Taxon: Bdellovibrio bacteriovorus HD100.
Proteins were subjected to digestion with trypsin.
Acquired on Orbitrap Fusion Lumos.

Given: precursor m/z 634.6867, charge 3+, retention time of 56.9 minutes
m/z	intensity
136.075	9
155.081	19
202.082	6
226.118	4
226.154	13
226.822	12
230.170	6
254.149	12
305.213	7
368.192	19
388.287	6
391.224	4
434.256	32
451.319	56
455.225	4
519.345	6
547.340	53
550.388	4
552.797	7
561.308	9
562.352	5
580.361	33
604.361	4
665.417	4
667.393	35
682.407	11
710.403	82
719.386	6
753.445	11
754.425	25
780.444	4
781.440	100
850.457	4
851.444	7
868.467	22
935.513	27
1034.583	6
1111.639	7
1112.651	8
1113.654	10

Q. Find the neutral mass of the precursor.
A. Applying (m/z − 1.00728) × 3 yields 1901.038 Da.

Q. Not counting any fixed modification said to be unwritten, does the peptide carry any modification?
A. Yes. Modification(s): a TMTpro tag on the N-terminus and a TMTpro tag on K12.

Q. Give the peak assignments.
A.
mz,ion
451.319,y1 +K[+304.2071]
580.361,y2 +E
667.393,y3 +S
754.425,y4 +S
868.467,y5 +N
561.308,y8 2+ +PGV
434.256,b1 +[+304.2071]-E
547.340,b2 +I
710.403,b3 +Y
781.440,b4 +A
935.513,b6 +PG
1034.583,b7 +V
562.352,y2-H2O
850.457,y5-H2O
851.444,y5-NH3
552.797,y8-NH3 2+
519.345,a2
682.407,a3
753.445,a4
155.081,internal-PG
202.082,internal-NS
226.118,internal-APG
254.149,internal-PGV
368.192,internal-PGVN
455.225,internal-PGVNS
136.075,immonium Y
305.213,tag ion

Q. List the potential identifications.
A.
#1 [+304.2071]-EIYAPGVNSSEK[+304.2071] 0.99

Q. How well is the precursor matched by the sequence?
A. Theoretical m/z 634.6870; mass error -0.5 ppm.